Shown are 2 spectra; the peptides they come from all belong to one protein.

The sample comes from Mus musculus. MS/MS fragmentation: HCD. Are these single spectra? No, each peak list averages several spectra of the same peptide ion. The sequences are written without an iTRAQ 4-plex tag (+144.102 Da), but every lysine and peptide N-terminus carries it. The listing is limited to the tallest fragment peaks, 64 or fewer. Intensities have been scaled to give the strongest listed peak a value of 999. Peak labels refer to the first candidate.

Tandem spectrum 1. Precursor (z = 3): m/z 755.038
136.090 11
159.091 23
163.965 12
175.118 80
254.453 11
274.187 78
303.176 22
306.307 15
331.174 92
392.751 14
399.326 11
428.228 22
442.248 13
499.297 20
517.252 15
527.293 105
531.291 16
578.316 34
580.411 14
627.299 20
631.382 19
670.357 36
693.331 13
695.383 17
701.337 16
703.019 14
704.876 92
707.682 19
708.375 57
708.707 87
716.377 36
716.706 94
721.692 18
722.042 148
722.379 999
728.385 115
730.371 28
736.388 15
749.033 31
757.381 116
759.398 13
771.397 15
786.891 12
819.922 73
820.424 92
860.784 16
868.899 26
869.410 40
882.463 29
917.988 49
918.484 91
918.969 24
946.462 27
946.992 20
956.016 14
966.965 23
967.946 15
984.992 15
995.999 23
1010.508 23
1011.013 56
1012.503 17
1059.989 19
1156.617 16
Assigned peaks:
722.379,p-98(3+)
757.381,y6
527.293,b4
331.174,b2
820.424,y13-98(2+) M+1
704.876,b11-98(2+)
918.484,y15-98(2+) M+1
175.118,y1
274.187,y2
819.922,y13-98(2+)
917.988,y15-98(2+)
869.410,y13(2+) M+1
670.357,b10(2+)
578.316,y9-98(2+)
749.033,p-18(3+)
946.462,b15-98(2+)
868.899,y13(2+)
995.999,b16-98(2+)
966.965,y15(2+)
159.091,imm. W
1010.508,b8
303.176,a2
428.228,b3
627.299,y9(2+)
499.297,a4
695.383,b6
531.291,y4
771.397,y12-98(2+)
Top candidate: GEPVPAWEGKS[Phospho]PEQEVR
P(correct): 0.99
Also possible: none in contention

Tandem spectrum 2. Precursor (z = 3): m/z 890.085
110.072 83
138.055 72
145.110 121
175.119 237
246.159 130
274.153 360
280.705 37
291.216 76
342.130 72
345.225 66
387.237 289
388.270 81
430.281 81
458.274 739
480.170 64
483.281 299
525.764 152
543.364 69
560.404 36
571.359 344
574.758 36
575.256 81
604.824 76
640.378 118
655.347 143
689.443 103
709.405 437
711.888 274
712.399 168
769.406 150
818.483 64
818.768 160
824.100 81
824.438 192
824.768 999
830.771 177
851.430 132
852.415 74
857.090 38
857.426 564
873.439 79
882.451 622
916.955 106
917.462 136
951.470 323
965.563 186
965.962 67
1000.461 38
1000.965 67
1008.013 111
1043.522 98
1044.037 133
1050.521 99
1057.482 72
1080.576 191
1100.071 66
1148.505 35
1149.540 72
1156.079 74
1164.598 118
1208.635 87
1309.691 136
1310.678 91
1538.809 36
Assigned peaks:
458.274,b3
882.451,y13(2+)
857.426,p-98(3+)
274.153,b1
571.359,b4
483.281,y6(2+)
387.237,b2
711.888,y10(2+)
175.119,y1
1080.576,y7
965.563,y6
712.399,y10(2+) M+1
769.406,y11(2+)
655.347,y9(2+)
1309.691,y9
917.462,y14-98(2+) M+1
246.159,a1
145.110,whole tag
640.378,b5-98
916.955,y14-98(2+)
689.443,y4
1310.678,y9 M+1
1208.635,y8
430.281,a3
873.439,y13-18(2+)
604.824,y8(2+)
342.130,PED internal
543.364,a4
965.962,y14(2+)
1000.965,y15-98(2+) M+1
345.225,y4(2+)
818.483,y5
1000.461,y15-98(2+)
280.705,y3(2+)
560.404,y3
1148.505,b9-98
Top candidate: ELALS[Phospho]S[Phospho]PEDLTQDFEELKR
P(correct): 0.99
Also possible: none in contention

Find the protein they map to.
Microtubule-associated protein 1A (Map1a, Q9QYR6).